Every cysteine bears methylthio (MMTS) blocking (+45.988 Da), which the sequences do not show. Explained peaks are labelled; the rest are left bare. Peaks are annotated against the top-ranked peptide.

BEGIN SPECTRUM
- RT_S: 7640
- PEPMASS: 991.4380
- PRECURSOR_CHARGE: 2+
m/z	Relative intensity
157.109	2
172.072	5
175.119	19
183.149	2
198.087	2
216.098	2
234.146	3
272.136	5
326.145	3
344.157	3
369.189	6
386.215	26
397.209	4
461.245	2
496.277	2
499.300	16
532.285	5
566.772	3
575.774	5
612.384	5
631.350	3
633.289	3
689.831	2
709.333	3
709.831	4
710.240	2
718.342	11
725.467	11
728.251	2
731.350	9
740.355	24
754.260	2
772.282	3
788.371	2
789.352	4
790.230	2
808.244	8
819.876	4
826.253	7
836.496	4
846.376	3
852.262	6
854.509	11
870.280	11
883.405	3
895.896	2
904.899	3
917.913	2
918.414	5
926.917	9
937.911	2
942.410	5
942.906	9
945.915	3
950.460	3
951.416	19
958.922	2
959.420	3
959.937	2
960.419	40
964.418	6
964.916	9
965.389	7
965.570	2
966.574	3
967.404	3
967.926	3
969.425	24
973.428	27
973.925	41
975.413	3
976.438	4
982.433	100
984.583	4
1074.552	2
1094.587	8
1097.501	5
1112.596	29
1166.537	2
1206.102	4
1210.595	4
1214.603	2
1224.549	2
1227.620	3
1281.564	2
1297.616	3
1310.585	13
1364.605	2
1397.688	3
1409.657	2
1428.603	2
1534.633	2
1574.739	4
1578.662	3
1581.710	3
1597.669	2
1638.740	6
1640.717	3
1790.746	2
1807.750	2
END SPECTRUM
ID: not identified

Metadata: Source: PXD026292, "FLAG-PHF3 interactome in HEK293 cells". Derived from Homo sapiens. The sample: strain: HEK293T; material: cells (anti-FLAG immunoprecipitate); time: 48 h after transfection. Proteins were proteolysed with trypsin. Instrument: Q Exactive, HCD.